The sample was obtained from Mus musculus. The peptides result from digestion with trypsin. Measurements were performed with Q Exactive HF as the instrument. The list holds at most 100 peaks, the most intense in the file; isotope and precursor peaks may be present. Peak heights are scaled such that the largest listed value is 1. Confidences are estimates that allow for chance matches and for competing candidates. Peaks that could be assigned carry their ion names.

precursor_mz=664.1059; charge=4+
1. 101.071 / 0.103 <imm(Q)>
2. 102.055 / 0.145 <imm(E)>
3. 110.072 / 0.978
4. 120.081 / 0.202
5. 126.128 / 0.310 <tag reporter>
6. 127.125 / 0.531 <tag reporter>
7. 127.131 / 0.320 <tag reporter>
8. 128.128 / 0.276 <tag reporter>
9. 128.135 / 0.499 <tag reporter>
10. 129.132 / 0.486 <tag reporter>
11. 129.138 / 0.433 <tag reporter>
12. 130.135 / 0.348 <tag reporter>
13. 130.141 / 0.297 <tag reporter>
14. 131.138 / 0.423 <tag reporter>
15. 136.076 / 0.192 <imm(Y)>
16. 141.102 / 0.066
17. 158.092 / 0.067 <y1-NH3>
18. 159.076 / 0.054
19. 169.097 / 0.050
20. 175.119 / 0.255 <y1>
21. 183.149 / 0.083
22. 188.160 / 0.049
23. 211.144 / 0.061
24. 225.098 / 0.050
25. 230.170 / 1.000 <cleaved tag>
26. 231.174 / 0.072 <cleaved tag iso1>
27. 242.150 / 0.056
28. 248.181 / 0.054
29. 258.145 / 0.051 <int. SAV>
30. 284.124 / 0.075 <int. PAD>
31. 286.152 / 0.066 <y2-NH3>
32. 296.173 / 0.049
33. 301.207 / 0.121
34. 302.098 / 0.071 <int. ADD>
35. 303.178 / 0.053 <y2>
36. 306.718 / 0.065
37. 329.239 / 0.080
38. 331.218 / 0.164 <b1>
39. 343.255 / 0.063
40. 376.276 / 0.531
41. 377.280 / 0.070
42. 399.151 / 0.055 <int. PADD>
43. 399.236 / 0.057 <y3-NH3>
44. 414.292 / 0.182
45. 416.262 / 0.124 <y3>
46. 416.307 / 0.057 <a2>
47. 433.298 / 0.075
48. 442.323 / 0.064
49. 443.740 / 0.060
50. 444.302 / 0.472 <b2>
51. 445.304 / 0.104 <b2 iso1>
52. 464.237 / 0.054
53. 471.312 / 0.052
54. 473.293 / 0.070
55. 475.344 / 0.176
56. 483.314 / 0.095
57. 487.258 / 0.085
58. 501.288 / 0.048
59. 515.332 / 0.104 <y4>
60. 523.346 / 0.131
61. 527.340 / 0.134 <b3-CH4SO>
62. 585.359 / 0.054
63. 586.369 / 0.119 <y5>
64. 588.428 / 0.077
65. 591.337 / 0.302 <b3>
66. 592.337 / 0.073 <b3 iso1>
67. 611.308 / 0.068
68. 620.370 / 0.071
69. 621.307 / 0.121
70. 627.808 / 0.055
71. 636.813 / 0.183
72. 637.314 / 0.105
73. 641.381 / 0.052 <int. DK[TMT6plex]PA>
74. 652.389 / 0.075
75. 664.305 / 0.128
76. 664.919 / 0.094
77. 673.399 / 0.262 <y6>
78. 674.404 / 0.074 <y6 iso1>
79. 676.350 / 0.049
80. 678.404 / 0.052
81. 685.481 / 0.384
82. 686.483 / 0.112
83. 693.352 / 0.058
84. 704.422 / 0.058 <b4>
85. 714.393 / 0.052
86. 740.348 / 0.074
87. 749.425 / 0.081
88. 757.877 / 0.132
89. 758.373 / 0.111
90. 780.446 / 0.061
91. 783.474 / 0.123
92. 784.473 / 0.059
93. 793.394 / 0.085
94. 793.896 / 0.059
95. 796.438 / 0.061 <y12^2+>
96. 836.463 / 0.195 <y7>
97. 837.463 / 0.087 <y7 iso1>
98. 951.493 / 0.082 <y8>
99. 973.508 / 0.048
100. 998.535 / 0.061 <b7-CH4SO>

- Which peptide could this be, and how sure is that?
  [TMT6plex]-TLM[Oxidation]LNEDK[TMT6plex]PADDYSAVLQR
Confidence: 99%
Also possible: -

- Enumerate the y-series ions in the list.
  y1, y2, y3, y4, y5, y6, y7, y8 and y12.

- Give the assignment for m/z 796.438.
  The ion at m/z 796.438 is y12^2+, corresponding to the last 12 residues (KPADDYSAVLQR), charge 2+.

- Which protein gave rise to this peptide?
  Sarcalumenin (Srl, Q7TQ48), residues 40 to 58.

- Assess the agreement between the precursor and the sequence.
  The error is +4.2 ppm relative to the theoretical m/z of 664.1031.